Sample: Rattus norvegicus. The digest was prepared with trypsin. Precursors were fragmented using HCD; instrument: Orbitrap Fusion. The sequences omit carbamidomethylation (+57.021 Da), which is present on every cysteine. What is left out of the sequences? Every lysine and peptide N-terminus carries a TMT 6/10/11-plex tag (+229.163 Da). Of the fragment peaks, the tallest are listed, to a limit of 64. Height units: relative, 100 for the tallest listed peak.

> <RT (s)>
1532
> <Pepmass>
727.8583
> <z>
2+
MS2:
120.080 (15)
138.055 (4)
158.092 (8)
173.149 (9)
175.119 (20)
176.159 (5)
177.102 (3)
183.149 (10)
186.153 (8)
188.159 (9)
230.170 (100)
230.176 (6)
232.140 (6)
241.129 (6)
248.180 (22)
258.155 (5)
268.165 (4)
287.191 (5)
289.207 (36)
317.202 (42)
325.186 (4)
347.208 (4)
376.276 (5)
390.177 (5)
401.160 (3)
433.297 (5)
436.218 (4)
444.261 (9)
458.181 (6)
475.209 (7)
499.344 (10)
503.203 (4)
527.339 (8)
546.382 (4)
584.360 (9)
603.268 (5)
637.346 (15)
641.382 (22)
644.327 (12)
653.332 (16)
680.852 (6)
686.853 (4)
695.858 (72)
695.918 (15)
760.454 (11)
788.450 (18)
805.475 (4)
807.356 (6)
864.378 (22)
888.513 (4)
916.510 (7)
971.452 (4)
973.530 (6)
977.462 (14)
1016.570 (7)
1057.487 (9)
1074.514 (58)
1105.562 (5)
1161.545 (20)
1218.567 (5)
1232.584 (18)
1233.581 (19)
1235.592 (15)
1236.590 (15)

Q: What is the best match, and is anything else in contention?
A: SPLGGFQGCM[Oxidation]R (confidence 99%)

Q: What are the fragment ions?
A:
imm F 120.080
y1-NH3 158.092
y1 175.119
intact tag 230.170
y2-CH4SO 258.155
PLG internal 268.165
a1 289.207
b1 317.202
PLGG internal 325.186
GGFQ internal 390.177
y4-CH4SO 475.209
a3 499.344
b3 527.339
b4 584.360
y5-CH4SO 603.268
b5 641.382
parent-CH4SO++ 695.858
a6 760.454
b6 788.450
y7-CH4SO 807.356
y8-CH4SO 864.378
a7 888.513
b7 916.510
b8 973.530
y9-CH4SO 977.462
y10-CH4SO 1074.514